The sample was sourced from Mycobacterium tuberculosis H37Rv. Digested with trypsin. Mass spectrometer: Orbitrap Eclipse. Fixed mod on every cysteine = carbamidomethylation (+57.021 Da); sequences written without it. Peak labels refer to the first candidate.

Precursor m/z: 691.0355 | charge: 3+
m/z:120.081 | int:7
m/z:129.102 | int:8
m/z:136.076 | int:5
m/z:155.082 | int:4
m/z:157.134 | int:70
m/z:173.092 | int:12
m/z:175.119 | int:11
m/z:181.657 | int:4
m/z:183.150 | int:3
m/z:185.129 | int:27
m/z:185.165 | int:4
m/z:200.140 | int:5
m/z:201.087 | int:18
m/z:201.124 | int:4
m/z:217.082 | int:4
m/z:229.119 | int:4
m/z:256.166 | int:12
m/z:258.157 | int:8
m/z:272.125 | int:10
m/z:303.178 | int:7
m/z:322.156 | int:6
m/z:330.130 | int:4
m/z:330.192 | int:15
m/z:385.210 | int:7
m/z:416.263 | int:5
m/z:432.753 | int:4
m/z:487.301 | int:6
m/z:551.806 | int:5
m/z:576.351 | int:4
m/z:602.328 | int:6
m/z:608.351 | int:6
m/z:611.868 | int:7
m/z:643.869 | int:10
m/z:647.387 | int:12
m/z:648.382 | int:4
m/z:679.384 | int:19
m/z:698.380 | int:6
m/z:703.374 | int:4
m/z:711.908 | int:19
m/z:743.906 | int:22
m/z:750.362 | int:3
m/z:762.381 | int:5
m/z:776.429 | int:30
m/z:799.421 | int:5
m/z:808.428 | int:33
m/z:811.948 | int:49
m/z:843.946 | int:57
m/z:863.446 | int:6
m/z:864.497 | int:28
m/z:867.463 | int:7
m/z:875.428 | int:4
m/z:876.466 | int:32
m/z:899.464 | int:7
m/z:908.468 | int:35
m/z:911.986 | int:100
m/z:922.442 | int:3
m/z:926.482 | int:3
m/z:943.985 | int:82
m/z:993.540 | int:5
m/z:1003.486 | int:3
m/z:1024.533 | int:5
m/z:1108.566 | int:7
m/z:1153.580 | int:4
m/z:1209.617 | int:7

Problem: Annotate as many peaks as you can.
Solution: 911.986 y17-CH4SO 2+, 943.985 y17 2+, 157.134 a2, 843.946 y15 2+, 811.948 y15-CH4SO 2+, 908.468 y16 2+, 808.428 y14 2+, 876.466 y16-CH4SO 2+, 776.429 y14-CH4SO 2+, 185.129 b2, 743.906 y13 2+, 711.908 y13-CH4SO 2+, 679.384 y12 2+, 201.087 AE internal, 256.166 b3, 173.092 AE-CO internal, 647.387 y12-CH4SO 2+, 175.119 y1, 643.869 y11 2+, 272.125 AEA internal, 258.157 y2-CH4SO, 611.868 y11-CH4SO 2+, 899.464 y16-H2O 2+, 385.210 b4, 322.156 y2, 698.380 y6-CH4SO, 608.351 y10 2+, 551.806 y9 2+, 762.381 y6, 799.421 y14-H2O 2+, 576.351 y10-CH4SO 2+, 330.130 EAE internal

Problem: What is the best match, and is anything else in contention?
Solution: {"AIAEAEEAALLARPTIEM[Oxidation]R": 0.99}

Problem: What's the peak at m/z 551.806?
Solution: Assignment for m/z 551.806: y9 2+, i.e. the last 9 residues (LARPTIEMR), charge 2+.

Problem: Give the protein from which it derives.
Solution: NADH-quinone oxidoreductase subunit B (nuoB, P9WJH1), residues 162 to 180.

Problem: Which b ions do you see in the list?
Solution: b2, b3 and b4.

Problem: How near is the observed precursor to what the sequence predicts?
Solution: Calculated m/z 691.0333 implies an error of +3.2 ppm.